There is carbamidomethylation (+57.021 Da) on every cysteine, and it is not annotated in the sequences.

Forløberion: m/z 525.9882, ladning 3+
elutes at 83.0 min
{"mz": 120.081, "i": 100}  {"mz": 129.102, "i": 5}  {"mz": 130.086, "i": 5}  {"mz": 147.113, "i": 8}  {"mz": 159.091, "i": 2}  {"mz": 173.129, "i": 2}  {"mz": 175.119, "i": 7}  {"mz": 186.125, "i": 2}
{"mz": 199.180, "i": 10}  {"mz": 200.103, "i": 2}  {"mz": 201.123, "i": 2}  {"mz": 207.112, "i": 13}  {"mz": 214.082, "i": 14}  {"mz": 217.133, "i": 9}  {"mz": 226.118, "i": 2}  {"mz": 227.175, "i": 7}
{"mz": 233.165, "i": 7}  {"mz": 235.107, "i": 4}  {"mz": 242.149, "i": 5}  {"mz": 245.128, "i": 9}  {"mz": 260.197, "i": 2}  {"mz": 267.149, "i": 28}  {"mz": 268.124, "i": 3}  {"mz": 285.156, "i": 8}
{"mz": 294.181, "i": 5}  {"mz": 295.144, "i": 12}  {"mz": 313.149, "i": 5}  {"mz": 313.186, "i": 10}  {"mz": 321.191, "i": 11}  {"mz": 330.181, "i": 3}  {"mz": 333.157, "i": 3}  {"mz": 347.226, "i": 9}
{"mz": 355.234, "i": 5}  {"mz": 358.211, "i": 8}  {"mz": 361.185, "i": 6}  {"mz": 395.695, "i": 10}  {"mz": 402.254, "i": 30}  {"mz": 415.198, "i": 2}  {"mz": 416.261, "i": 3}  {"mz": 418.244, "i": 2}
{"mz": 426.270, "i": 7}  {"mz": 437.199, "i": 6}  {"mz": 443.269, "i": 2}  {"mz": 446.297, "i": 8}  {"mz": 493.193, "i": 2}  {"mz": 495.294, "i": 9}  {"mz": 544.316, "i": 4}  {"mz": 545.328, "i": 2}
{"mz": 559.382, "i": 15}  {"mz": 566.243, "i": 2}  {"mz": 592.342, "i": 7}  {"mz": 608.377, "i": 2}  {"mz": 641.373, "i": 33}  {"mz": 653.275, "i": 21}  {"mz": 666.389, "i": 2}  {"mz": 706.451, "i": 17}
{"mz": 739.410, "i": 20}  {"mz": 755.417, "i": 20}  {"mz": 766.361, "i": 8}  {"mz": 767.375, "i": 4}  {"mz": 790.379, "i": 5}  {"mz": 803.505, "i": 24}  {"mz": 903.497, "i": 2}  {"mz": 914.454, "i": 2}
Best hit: ILQAISFPFLVSLK, 0.99
Mods: none; Elemental formula: C78H126N16O18; Theoretical neutral mass: 1574.9436 Da; Explained intensity: 54%; Backbone bonds with an ion: 10 of 13; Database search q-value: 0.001; Protein: cAMP-dependent protein kinase (PSYICH_LOCUS2986, A0A9P0G7V8); Location: 97-110; Taxon: Psylliodes chrysocephalus; Precursor neutral mass: 1574.943 Da; Residues whose order the peaks leave open: I5-F7
Annotated peaks: imm F (120.08), y1-H2O (129.10), y1-NH3 (130.09), y1 (147.11), IS-CO internal (173.13), a2 (199.18), QA internal (200.10), IS internal (201.12), SF-CO internal (207.11), FP-CO internal (217.13), b2 (227.18), SF internal (235.11), LQ internal (242.15), FP internal (245.13), y2 (260.20), LQA internal (313.19), y3 (347.23), b3 (355.23), PFL internal (358.21), y7++ (402.25), b4 (426.27), y4 (446.30), PFLVS internal (544.32), y5 (559.38), b6-H2O (608.38), y12-H2O++ (666.39), y6 (706.45), y7 (803.51)

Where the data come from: The sample was prepared from Psylliodes chrysocephalus. Recorded for this sample: material: whole body, adult females (pool of 4). The peptides come from proteins digested with trypsin. The fragmentation method was HCD, and the measurements were made on Q Exactive.